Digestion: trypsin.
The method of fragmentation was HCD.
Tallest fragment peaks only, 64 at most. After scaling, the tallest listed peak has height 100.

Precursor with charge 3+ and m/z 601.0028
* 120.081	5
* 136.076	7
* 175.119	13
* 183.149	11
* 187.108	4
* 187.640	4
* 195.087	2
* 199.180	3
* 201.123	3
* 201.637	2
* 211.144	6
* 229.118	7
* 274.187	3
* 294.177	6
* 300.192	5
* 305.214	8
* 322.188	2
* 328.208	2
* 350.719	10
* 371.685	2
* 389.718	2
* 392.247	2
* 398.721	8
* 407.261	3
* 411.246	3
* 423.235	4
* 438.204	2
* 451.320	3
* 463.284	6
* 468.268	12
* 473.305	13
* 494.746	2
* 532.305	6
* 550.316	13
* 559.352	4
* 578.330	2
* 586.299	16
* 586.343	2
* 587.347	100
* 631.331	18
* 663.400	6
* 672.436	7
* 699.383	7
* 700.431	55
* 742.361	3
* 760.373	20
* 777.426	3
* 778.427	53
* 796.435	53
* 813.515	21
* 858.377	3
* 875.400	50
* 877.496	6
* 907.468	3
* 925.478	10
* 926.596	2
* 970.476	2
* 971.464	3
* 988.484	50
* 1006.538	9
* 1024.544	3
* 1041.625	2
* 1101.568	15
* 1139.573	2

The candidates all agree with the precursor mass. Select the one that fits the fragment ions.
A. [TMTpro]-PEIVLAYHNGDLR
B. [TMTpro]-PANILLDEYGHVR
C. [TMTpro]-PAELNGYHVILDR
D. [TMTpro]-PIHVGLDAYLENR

[TMTpro]-PANILLDEYGHVR, listed as B. In terms of matched b and y ions, the counts are 1 for A, 17 for B, 2 for C and 1 for D.

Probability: 99%
Peak assignments:
175.119: y1
274.187: y2
411.246: y3
468.268: y4
631.331: y5
760.373: y6
875.400: y7
438.204: y7(2+)
988.484: y8
494.746: y8(2+)
1101.568: y9
473.305: b2
587.347: b3
700.431: b4
813.515: b5
926.596: b6
1041.625: b7
742.361: y6-H2O
371.685: y6-H2O(2+)
858.377: y7-NH3
970.476: y8-H2O
971.464: y8-NH3
559.352: a3
672.436: a4
195.087: internal GH
201.123: internal LD-CO
229.118: internal LD
136.076: imm(Y)
305.214: intact tag